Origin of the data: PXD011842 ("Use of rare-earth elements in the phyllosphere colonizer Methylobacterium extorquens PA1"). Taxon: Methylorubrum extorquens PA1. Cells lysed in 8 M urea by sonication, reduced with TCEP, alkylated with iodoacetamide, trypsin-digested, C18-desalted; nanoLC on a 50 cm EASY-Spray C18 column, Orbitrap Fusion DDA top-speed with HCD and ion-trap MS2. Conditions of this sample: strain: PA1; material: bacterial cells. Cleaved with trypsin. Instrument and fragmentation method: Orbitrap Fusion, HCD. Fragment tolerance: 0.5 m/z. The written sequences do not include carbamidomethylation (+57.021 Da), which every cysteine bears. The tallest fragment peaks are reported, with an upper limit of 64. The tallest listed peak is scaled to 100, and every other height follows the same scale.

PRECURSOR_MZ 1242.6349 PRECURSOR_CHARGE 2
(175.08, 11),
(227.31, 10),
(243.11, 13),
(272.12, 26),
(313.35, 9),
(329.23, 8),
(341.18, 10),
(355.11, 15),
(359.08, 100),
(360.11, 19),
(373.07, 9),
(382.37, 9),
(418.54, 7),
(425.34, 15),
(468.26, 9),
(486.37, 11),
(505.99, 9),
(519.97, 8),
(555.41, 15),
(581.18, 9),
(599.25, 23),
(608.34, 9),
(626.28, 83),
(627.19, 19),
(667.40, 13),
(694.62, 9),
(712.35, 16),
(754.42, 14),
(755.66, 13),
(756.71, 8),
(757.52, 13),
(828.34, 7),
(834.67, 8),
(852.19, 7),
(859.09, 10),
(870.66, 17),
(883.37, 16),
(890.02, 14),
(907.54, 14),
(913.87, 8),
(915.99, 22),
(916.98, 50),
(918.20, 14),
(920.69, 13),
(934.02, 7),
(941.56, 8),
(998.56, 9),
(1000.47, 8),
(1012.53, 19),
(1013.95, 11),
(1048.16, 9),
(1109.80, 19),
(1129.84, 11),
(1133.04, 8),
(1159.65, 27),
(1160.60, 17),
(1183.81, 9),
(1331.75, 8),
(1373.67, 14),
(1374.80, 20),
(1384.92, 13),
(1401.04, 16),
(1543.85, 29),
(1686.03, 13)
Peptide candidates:
1) LIEGGEISAAGLDVFEQEPAVSPR (0.99)
Calculated mass: 2483.2544 Da
Error: +0.3 ppm
Bonds covered: 15 of 23
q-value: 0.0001
Precursor neutral mass: 2483.255 Da
Order not shown by the fragments: E3-E6, D13-V14, Q17-E18, P19-V21
Peak assignments:
(175.08, 11) <y1>,
(227.31, 10) <b2>,
(243.11, 13) <none>,
(272.12, 26) <y2>,
(313.35, 9) <none>,
(329.23, 8) <none>,
(341.18, 10) <y3-H2O>,
(355.11, 15) <none>,
(359.08, 100) <y3>,
(360.11, 19) <y3 isotope>,
(373.07, 9) <none>,
(382.37, 9) <none>,
(418.54, 7) <none>,
(425.34, 15) <none>,
(468.26, 9) <none>,
(486.37, 11) <none>,
(505.99, 9) <none>,
(519.97, 8) <none>,
(555.41, 15) <none>,
(581.18, 9) <b6-H2O>,
(599.25, 23) <b6>,
(608.34, 9) <y6-H2O>,
(626.28, 83) <y6>,
(627.19, 19) <y6 isotope>,
(667.40, 13) <none>,
(694.62, 9) <none>,
(712.35, 16) <b7>,
(754.42, 14) <none>,
(755.66, 13) <none>,
(756.71, 8) <none>,
(757.52, 13) <none>,
(828.34, 7) <none>,
(834.67, 8) <none>,
(852.19, 7) <b9-H2O>,
(859.09, 10) <none>,
(870.66, 17) <b9>,
(883.37, 16) <y8>,
(890.02, 14) <none>,
(907.54, 14) <none>,
(913.87, 8) <none>,
(915.99, 22) <none>,
(916.98, 50) <none>,
(918.20, 14) <none>,
(920.69, 13) <none>,
(934.02, 7) <none>,
(941.56, 8) <b10>,
(998.56, 9) <b11>,
(1000.47, 8) <none>,
(1012.53, 19) <y9>,
(1013.95, 11) <none>,
(1048.16, 9) <none>,
(1109.80, 19) <none>,
(1129.84, 11) <y22++>,
(1133.04, 8) <none>,
(1159.65, 27) <y10>,
(1160.60, 17) <y10 isotope>,
(1183.81, 9) <none>,
(1331.75, 8) <none>,
(1373.67, 14) <y12>,
(1374.80, 20) <none>,
(1384.92, 13) <none>,
(1401.04, 16) <none>,
(1543.85, 29) <y14>,
(1686.03, 13) <y16>